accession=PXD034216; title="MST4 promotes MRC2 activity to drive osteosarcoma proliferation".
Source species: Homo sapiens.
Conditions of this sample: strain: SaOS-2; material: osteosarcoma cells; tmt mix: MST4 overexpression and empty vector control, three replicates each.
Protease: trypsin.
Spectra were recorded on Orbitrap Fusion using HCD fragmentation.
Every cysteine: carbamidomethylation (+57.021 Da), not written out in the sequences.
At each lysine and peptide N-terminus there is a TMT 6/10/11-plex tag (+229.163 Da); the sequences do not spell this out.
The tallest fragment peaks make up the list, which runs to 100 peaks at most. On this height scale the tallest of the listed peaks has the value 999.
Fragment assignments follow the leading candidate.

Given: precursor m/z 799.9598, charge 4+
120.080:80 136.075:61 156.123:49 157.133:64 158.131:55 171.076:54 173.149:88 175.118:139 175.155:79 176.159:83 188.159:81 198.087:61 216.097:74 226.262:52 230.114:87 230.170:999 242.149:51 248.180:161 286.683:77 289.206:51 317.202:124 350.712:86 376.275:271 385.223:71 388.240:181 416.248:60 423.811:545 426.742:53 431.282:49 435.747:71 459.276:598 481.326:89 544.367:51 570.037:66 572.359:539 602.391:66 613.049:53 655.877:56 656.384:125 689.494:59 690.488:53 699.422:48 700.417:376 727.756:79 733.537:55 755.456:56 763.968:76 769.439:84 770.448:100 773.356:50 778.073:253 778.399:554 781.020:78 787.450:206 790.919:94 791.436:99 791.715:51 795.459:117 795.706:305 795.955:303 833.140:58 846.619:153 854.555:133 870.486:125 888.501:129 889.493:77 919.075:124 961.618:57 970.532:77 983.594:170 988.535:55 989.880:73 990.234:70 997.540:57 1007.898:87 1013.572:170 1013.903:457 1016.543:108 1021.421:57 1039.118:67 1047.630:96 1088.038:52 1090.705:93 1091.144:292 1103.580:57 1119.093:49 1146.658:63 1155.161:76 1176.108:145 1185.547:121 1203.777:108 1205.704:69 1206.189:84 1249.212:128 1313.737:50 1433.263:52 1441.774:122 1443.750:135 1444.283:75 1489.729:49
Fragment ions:
  230.17 whole tag
  459.28 b3
  423.81 y3^2
  572.36 b4
  700.42 b5
  795.71 precursor-17^4
  795.96 precursor-17^4+i
  1091.14 y12^2
  376.28 y1
  787.45 b6
  388.24 b2
  983.59 y10^2
  846.62 y3
  1176.11 b17^2
  854.56 y8^2
  888.50 b7
  1249.21 y15^2
  870.49 b7-18
  317.20 b1
  919.08 y9^2
  795.46 precursor-18^4
  1016.54 b8
  1203.78 y6
  770.45 y13^3
  1047.63 y11^2
  1090.71 y5
  481.33 y4^2
  230.11 int(TQ)
  769.44 b6-18
  120.08 immonium F
  727.76 y12^3
  781.02 y7^2
  1155.16 y13^2
  216.10 int(QS)
  1205.70 y14^2
  1039.12 y11-17^2
  570.04 y8^3
  602.39 y6^2
  1146.66 y13-17^2
  198.09 int(QS-18)
  833.14 y15^3
  1103.58 b9
  997.54 b14^2
  988.54 b14-18^2
  733.54 y2
  613.05 y9^3
  242.15 int(LQ)
  544.37 a4
  289.21 a1
  431.28 a3
  1489.73 b12
Sequences that fit: {"SAALQSTQSQEEFKLEDLKK": 0.99}
Modifications: only the fixed ones
Molecular formula: C130[13C]16H242N30[15N]4O44
Precursor error: -1.9 ppm
Explained intensity: 63%
Backbone bonds with an ion: 19 of 19
Protein match: Axin interactor, dorsalization-associated protein (AIDA, Q96BJ3)
Residues the ladder does not order: none